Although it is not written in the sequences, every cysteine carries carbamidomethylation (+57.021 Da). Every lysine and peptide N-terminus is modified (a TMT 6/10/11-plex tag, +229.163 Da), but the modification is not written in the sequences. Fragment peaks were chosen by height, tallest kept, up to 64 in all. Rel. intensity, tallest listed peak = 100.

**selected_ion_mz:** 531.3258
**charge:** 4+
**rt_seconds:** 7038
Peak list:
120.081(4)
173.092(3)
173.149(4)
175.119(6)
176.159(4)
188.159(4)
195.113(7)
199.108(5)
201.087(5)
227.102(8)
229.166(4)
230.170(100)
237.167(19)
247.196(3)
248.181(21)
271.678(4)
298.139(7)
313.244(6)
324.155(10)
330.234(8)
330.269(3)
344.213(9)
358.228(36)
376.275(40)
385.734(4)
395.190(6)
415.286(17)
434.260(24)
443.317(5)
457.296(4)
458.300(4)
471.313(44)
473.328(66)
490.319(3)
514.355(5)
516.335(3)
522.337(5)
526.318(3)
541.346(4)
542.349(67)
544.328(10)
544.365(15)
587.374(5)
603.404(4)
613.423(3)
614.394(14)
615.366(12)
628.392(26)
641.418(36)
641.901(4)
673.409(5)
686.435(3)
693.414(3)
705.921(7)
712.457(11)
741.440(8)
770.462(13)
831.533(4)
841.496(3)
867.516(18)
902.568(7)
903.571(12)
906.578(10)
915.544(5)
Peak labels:
| m/z | ion |
|---|---|
| 376.275 | y1 +K |
| 473.328 | y2 +P |
| 237.167 | y2++ |
| 544.365 | y3 +A |
| 673.409 | y4 +E |
| 770.462 | y5 +P |
| 385.734 | y5++ |
| 867.516 | y6 +P |
| 434.260 | y6++ |
| 705.921 | y9++ +EGK |
| 741.440 | y10++ +A |
| 358.228 | b1 +Q |
| 471.313 | b2 +L |
| 542.349 | b3 +A |
| 641.418 | b4 +V |
| 712.457 | b5 +A |
| 841.496 | b6 +E |
| 628.392 | b8++ +GK |
| 330.234 | a1 |
| 443.317 | a2 |
| 514.355 | a3 |
| 613.423 | a4 |
| 173.092 | internal AE-CO |
| 195.113 | internal PP |
| 199.108 | internal PE-CO |
| 201.087 | internal AE |
| 227.102 | internal PE |
| 298.139 | internal PEA |
| 324.155 | internal PPE |
| 395.190 | internal PPEA |
| 415.286 | internal GK |
| 526.318 | internal EGK-H2O |
| 544.328 | internal EGK |
| 615.366 | internal AEGK |
| 230.170 | whole tag |
Proposed sequence: QLAVAEGKPPEAPK
Estimated probability: 99%
Mods: only the fixed ones
Elemental formula: C88[13C]12H167N20[15N]3O26
Monoisotopic mass: 2121.2766 Da
Error: -1.2 ppm
Explained intensity: 80%
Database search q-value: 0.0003
From protein: Methionine--tRNA ligase, cytoplasmic (MARS1, P56192)
Protein positions: 882-895
Residues the ladder does not order: G7-K8

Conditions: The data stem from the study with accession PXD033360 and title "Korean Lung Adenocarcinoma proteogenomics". Material from Homo sapiens was analysed. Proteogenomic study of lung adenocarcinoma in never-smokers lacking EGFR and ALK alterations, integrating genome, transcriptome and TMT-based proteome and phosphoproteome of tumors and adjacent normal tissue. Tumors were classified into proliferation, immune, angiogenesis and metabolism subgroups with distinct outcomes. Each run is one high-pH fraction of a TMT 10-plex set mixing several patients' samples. Digest: trypsin. For these measurements the instrument was Q Exactive and fragmentation was done by HCD.